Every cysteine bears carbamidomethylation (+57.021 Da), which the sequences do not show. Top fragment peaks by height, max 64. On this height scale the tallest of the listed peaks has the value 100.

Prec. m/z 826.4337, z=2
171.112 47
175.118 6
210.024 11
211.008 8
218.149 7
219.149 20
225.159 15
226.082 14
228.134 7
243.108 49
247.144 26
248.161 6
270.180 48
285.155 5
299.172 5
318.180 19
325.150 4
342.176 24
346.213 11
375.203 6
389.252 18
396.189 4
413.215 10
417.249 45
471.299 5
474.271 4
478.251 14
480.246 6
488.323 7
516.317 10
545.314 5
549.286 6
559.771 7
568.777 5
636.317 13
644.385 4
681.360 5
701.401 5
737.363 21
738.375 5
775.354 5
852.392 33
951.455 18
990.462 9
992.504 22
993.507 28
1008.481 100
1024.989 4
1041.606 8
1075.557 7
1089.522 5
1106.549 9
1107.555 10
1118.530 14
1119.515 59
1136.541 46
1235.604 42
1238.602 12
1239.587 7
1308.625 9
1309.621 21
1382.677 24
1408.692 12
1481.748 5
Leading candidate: VAVFVQGVDTSATETK
Assignment confidence: 0.99
PTMs: none; Chemical formula: C72H118N18O26; Calculated mass: 1650.8465 Da; Neutral mass: 1650.853 Da; Order taken from the database: V1-A2, T13-E14, T15-K16
Fragment annotation:
171.112 47 b2
175.118 6 unassigned
210.024 11 unassigned
211.008 8 unassigned
218.149 7 unassigned
219.149 20 int VF-CO
225.159 15 unassigned
226.082 14 unassigned
228.134 7 int VQ
243.108 49 unassigned
247.144 26 int VF
248.161 6 y2
270.180 48 b3
285.155 5 int VQG
299.172 5 unassigned
318.180 19 int AVF
325.150 4 unassigned
342.176 24 unassigned
346.213 11 int VFV
375.203 6 int FVQ
389.252 18 a4
396.189 4 unassigned
413.215 10 unassigned
417.249 45 b4
471.299 5 unassigned
474.271 4 int VFVQ
478.251 14 y4
480.246 6 unassigned
488.323 7 a5
516.317 10 b5
545.314 5 unassigned
549.286 6 y5
559.771 7 y11-H2O(2+)
568.777 5 y11(2+)
636.317 13 y6
644.385 4 unassigned
681.360 5 unassigned
701.401 5 b7
737.363 21 y7
738.375 5 unassigned
775.354 5 unassigned
852.392 33 y8
951.455 18 y9
990.462 9 y10-H2O
992.504 22 unassigned
993.507 28 unassigned
1008.481 100 y10
1024.989 4 unassigned
1041.606 8 unassigned
1075.557 7 unassigned
1089.522 5 unassigned
1106.549 9 unassigned
1107.555 10 unassigned
1118.530 14 y11-H2O
1119.515 59 y11-NH3
1136.541 46 y11
1235.604 42 y12
1238.602 12 unassigned
1239.587 7 unassigned
1308.625 9 unassigned
1309.621 21 unassigned
1382.677 24 y13
1408.692 12 unassigned
1481.748 5 y14

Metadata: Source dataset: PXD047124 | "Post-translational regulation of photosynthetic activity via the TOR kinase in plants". Sample organism: Nicotiana benthamiana. Recorded for this sample: material: leaf; treatment: biotin labelling; time: 2 h; extract: streptavidin enrichment of biotinylated proteins. Proteolysis was carried out with trypsin. Instrument used: Q Exactive. Fragmentation used: HCD.